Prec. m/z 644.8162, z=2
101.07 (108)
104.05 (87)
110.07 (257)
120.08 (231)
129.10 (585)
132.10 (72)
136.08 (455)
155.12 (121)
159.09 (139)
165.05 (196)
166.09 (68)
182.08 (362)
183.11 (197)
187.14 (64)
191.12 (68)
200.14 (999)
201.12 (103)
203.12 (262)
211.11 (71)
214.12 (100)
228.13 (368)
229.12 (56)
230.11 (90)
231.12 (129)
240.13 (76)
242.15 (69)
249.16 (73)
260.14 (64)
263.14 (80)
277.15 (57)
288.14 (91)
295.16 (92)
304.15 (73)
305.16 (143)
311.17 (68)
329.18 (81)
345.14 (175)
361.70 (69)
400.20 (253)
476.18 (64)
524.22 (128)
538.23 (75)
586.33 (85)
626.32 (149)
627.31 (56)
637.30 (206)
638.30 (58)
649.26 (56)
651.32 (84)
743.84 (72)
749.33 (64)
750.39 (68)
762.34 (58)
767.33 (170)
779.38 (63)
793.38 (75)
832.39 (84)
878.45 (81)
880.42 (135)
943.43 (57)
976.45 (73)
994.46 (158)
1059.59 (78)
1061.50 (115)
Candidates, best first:
1. NLTQDMKYLY	high
Formula: C58H89N13O18S | Monoisotopic mass: 1287.6169 Da | Precursor mass error: +0.7 ppm | Share of listed intensity explained: 41% | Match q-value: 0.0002 | From protein: Glutathione S-transferase LANCL1 (LANCL1, O43813) | Precursor neutral mass: 1287.618 Da
Explained peaks:
200.14,a2
136.08,imm(Y)
228.13,b2
182.08,y1
345.14,TQD internal
994.46,b8
1061.50,y8
101.07,imm(Q)
295.16,y2
104.05,imm(M)
586.33,y4
832.39,y6
329.18,b3
538.23,DMKY internal
976.45,b8-H2O
211.11,b2-NH3
311.17,b3-H2O
476.18,TQDM internal
943.43,y7-NH3
277.15,y2-H2O

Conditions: Species of origin: Homo sapiens. Recorded for this sample: material: prefrontal cortex, sarkosyl-insoluble filament extract; clinical group: FTLD-TDP type C; extract: sarkosyl-insoluble, chymotrypsin digest; fraction: 4. Peptides were generated by digestion with chymotrypsin. Mass spectrometer: Q Exactive Plus. Fragmentation method: HCD.